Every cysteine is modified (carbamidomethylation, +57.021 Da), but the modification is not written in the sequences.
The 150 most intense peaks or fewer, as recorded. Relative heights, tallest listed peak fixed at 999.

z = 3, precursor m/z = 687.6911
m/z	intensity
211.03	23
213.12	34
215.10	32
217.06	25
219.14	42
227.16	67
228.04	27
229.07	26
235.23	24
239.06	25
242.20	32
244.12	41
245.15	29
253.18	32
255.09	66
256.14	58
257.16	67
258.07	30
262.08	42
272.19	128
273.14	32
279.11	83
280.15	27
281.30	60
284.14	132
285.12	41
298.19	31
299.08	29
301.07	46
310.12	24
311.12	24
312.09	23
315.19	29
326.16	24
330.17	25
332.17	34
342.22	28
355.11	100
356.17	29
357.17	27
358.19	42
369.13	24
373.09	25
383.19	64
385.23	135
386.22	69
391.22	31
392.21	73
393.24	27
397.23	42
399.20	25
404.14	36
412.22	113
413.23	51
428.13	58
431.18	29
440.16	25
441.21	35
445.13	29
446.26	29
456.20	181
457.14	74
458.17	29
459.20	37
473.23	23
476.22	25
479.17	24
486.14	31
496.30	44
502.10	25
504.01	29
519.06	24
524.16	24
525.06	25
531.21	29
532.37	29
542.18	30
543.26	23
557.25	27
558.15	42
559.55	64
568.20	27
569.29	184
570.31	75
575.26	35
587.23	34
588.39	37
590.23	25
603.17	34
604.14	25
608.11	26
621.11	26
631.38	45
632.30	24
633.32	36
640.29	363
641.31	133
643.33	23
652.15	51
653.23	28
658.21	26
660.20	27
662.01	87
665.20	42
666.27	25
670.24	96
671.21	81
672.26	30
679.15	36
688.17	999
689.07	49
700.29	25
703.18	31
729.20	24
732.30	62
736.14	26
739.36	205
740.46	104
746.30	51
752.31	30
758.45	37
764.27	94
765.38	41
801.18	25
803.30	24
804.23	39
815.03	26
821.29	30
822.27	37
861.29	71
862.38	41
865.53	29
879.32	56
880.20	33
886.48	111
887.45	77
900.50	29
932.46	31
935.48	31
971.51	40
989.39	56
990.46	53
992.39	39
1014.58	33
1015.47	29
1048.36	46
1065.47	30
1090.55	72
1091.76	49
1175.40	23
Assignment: MM[Oxidation]ISEGVGPEQFVALALPR
Reliability: 0.60
Also possible: M[Oxidation]MISEGVGPEQFVALALPR [0.35]
Too few site-determining ions to place the modification firmly.
From protein: Dimodular nonribosomal peptide synthase (dhbF, P45745); Protein positions: 1555-1573; Species: Bacillus subtilis; Observed mass: 2060.051 Da
Annotated peaks, taking the likeliest candidate: [(255.09, "y2-NH3"), (272.19, "y2"), (279.11, "b2"), (385.23, "y3"), (456.20, "y4"), (457.14, "y4 13C"), (479.17, "b4"), (524.16, "b10++"), (569.29, "y5"), (570.31, "y5 13C"), (588.39, "b11++"), (608.11, "b5"), (640.29, "y6"), (641.31, "y6 13C"), (662.01, "b12++"), (665.20, "b6"), (739.36, "y7"), (740.46, "y7 13C"), (746.30, "b7-H2O"), (764.27, "b7"), (765.38, "b7 13C"), (821.29, "b8"), (886.48, "y8"), (887.45, "y8 13C"), (1014.58, "y9"), (1175.40, "b11")]

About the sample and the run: Sampled organism(s): Bacillus subtilis subsp. subtilis NCIB 3610 = ATCC 6051 = DSM 10. Experimental condition: strain: NCIB 3610; material: pellicle biofilm cells; time: 28 h. Enzyme: trypsin. The method of fragmentation was HCD. Fragment m/z values are accurate only to about 0.5.